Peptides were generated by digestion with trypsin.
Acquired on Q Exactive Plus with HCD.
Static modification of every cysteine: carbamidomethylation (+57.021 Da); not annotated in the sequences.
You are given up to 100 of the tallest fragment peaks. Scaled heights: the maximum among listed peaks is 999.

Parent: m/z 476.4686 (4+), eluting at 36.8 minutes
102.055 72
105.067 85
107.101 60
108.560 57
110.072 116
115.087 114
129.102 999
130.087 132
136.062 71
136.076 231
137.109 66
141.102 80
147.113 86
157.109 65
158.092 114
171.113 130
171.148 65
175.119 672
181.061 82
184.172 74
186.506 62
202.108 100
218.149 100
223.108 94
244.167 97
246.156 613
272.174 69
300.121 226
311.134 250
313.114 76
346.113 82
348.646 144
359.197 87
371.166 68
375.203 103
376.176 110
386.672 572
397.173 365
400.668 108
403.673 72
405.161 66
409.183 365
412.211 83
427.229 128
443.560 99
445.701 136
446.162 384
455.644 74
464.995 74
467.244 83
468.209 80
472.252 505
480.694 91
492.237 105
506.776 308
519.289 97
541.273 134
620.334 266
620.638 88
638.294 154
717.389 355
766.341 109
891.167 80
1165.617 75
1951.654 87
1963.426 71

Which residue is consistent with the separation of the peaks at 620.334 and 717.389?
For a gap of 97.055, the match is proline (P), with residue mass 97.053.

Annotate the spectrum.
147.11: y1 +K, 519.29: y4 +ESR, 620.33: y5 +T, 717.39: y6 +P, 359.20: y6(2+), 506.78: y9(2+) +PPT, 446.16: b7(2+), 129.10: y1-H2O, 130.09: y1-NH3, 300.12: b5-H3PO4(2+), 348.65: b6-H3PO4(2+), 397.17: b7-H3PO4(2+), 445.70: b8-H3PO4(2+), 405.16: a3, 102.06: imm(E), 110.07: imm(H)

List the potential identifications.
  KHS(+79.97)PS(+79.97)PPPPTPTESRK, confident

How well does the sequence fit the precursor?
Error +0.8 ppm vs. calculated m/z 476.4682.

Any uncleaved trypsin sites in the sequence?
2, C-terminal to K1 and R15.

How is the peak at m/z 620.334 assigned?
That peak, m/z 620.334, is y5: the last 5 residues (TESRK), charge 1+.